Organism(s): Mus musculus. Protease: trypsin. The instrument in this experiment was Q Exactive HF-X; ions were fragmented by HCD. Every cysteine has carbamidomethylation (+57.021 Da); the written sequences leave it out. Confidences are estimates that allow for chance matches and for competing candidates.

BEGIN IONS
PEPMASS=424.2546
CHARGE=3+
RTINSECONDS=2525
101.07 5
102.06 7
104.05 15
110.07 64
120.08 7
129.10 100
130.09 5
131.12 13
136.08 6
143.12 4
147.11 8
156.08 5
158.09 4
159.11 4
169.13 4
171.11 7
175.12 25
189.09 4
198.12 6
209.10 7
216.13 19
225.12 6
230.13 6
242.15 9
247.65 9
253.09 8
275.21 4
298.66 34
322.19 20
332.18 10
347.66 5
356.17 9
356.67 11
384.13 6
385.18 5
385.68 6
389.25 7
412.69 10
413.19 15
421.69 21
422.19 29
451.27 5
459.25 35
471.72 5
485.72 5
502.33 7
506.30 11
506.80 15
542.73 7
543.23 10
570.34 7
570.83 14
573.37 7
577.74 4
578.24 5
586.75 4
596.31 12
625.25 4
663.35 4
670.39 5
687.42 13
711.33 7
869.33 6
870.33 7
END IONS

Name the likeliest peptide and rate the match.
LQQTLNALNKK (99%)

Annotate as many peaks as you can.
- 147.11: y1
- 275.21: y2
- 389.25: y3
- 502.33: y4
- 573.37: y5
- 687.42: y6
- 451.27: y8²⁺
- 242.15: b2
- 129.10: y1-H2O
- 130.09: y1-NH3
- 670.39: y6-NH3
- 506.30: y9-H2O²⁺
- 506.80: y9-NH3²⁺
- 570.83: y10-NH3²⁺
- 225.12: b2-NH3
- 101.07: imm Q

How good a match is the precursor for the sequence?
The deviation from the calculated m/z of 424.2541 is +1.2 ppm.

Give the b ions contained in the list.
b2.